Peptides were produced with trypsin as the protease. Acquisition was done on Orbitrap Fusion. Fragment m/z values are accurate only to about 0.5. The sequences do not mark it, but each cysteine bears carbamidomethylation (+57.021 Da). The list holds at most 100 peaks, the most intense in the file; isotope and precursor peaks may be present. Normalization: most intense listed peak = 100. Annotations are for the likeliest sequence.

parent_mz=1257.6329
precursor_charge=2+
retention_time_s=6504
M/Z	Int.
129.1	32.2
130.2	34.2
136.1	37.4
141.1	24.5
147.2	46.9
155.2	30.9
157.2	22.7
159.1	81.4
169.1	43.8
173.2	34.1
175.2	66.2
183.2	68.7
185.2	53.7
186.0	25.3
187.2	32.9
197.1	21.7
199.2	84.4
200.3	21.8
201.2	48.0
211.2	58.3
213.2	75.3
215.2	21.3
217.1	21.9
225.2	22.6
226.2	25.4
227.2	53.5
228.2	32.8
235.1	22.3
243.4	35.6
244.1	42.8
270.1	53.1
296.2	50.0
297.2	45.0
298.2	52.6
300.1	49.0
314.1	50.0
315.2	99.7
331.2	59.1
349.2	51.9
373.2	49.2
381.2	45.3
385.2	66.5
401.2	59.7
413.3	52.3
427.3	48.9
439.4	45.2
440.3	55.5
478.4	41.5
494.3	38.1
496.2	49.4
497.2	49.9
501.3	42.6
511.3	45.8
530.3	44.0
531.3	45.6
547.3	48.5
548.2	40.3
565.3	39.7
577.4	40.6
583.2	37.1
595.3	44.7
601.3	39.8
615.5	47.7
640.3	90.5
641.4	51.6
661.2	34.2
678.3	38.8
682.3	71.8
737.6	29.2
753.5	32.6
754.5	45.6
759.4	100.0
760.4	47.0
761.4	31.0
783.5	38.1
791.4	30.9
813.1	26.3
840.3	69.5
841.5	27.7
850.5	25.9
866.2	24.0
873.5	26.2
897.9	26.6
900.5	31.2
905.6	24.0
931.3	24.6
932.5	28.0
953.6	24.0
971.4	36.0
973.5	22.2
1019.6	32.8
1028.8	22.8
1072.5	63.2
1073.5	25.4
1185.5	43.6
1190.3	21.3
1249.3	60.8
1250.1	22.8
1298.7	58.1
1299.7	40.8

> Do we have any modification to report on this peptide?
No, there is none to report.

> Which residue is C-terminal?
Lysine, i.e. K.

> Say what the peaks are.
a2 at 199.2; imm W at 159.1; y5 at 682.3; y7 at 840.3; b4 at 385.2; y9 at 1072.5; y11 at 1298.7; b2 at 227.2; b3 at 298.2; y3 at 349.2; y4 at 496.2; y1 at 147.2; y10 at 1185.5; y11 isotope at 1299.7; y6 or y14^2 at 783.5; imm Y at 136.1; y8 at 971.4; y1-H2O at 129.1; b7 at 791.4; b9-NH3 at 932.5; y7 isotope at 841.5; y9 isotope at 1073.5

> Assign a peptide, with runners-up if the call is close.
1) LIASENYASPAVLLTMGTWFSDK (99%)